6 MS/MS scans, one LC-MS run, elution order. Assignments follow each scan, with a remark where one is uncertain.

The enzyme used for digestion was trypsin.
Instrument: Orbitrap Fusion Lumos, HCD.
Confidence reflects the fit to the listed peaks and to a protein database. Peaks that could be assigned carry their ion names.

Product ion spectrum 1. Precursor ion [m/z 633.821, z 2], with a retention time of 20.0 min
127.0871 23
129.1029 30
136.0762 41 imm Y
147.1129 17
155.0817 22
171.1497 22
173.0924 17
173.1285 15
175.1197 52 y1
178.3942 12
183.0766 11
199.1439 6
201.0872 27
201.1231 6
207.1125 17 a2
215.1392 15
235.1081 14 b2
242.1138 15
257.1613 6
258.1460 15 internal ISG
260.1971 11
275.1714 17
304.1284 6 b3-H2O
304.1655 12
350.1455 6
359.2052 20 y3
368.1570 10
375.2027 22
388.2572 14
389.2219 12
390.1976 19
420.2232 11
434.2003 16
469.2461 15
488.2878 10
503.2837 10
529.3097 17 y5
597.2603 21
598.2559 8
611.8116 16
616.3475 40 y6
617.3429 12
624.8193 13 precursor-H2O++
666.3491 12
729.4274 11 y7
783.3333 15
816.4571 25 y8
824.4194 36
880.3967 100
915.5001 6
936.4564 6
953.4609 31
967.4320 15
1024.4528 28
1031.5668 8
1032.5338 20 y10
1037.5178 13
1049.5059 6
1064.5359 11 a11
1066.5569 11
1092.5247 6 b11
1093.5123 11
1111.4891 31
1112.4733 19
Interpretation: YASESISGIPSR, good
Formula: C54H87N15O20
Backbone bonds with an ion: 7 of 11
Further peaks fit a co-eluting peptide: EAIEGTYIDQK (2+, m/z 633.81): y1 147.1129, b2 201.0872, y2 275.1714, y3 390.1976, y4 503.2837, y5 666.3491, y7 824.4194, y8 953.4609

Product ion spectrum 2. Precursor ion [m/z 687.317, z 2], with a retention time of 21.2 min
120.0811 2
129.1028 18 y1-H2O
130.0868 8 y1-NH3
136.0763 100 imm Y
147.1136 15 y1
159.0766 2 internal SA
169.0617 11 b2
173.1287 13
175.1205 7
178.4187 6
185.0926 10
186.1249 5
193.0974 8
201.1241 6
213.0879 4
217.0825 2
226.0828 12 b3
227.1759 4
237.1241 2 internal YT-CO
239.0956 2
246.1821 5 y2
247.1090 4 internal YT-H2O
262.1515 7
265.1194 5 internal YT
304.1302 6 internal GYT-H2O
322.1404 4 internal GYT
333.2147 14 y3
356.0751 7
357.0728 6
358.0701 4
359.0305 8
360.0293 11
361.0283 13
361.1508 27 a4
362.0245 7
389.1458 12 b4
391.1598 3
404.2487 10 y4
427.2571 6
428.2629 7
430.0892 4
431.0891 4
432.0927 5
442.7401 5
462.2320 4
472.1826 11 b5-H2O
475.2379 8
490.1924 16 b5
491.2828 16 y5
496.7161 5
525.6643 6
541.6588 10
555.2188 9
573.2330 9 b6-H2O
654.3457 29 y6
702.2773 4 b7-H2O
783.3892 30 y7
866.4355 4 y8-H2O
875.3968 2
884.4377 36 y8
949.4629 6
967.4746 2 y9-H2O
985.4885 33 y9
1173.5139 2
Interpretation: AN(-17.03)GYTTEYSASVK, fair

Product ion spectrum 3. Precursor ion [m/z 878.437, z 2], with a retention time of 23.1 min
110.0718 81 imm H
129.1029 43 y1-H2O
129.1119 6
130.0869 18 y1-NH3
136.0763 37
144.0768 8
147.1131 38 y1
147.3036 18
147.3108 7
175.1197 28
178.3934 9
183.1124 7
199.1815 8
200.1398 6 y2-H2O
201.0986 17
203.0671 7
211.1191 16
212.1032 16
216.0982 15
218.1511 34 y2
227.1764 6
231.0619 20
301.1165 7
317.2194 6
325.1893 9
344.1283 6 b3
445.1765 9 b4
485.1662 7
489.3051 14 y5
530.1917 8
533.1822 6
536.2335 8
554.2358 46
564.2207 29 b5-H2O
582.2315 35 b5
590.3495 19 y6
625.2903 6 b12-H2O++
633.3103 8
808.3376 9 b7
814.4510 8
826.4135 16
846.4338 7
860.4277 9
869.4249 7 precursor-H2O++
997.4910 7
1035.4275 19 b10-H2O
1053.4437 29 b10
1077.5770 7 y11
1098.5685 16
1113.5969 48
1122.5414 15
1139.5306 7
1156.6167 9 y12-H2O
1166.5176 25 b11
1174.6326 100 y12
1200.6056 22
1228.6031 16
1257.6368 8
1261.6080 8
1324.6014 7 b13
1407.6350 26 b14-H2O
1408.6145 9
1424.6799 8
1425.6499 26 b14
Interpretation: C(+39.99)TVTHPESGTLTGTIAK, fair

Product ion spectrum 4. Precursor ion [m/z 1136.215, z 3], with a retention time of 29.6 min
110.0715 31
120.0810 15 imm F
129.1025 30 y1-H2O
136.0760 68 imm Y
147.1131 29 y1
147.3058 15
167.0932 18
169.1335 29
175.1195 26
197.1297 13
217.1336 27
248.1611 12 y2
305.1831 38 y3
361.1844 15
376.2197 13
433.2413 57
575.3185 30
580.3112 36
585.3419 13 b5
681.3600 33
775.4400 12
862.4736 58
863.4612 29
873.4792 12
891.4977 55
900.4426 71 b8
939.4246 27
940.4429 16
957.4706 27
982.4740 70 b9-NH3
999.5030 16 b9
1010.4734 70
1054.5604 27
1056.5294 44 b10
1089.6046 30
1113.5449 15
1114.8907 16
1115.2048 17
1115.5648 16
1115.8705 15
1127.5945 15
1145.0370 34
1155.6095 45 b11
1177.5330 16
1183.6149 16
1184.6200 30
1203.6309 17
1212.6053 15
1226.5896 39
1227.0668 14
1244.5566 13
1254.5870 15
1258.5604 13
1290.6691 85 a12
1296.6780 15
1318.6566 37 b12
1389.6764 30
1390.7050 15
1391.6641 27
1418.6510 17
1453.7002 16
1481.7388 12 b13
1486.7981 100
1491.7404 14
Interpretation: ISRVEAEDVGVYYC(+57.02)MQQREYPYTFGGGTK isolated at M+3, good
Formula: C150H223N39O48S2
Backbone bonds with an ion: 10 of 28

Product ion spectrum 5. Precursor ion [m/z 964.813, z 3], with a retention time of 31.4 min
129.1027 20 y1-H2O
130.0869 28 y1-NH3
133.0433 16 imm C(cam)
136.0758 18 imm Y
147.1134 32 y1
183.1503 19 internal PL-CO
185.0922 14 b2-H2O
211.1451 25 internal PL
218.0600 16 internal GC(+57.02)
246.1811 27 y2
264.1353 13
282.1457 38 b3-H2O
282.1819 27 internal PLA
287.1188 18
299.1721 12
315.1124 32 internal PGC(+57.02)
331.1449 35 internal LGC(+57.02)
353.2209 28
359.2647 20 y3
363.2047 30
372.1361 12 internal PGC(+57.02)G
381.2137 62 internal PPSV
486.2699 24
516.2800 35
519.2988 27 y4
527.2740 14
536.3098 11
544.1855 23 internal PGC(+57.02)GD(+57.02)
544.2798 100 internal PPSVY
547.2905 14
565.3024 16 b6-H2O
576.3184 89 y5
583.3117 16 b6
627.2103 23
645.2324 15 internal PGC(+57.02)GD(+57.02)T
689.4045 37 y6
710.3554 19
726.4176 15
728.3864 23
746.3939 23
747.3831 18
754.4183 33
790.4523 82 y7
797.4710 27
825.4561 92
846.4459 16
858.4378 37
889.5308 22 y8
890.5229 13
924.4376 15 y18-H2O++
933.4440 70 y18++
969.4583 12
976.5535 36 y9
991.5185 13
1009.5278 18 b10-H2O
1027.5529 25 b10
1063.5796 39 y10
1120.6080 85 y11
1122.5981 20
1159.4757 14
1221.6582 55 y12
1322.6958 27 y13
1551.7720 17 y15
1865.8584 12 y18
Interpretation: TTPPSVYPLAPGC(+57.02)GD(+57.02)TTGSSVTLGC(+57.02)LVK, fair

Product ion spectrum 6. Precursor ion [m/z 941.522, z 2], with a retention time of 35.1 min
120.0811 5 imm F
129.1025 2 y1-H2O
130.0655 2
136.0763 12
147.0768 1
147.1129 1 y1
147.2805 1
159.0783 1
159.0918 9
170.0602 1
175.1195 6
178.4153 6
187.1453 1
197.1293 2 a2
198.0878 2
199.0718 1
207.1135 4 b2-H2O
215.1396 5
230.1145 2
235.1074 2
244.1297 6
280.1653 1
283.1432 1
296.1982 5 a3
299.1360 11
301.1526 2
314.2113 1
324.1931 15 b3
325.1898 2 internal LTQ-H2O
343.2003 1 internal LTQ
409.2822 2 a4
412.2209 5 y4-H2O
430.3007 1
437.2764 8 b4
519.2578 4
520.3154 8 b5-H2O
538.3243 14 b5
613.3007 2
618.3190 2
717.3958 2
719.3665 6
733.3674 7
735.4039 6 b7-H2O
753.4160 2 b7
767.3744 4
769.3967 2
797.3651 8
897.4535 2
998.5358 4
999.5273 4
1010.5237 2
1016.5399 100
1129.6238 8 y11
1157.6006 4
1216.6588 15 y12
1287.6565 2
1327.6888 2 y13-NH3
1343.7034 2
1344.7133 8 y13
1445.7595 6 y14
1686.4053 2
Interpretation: Q(-17.03)IVLTQSPAILSAFPGEK, tentative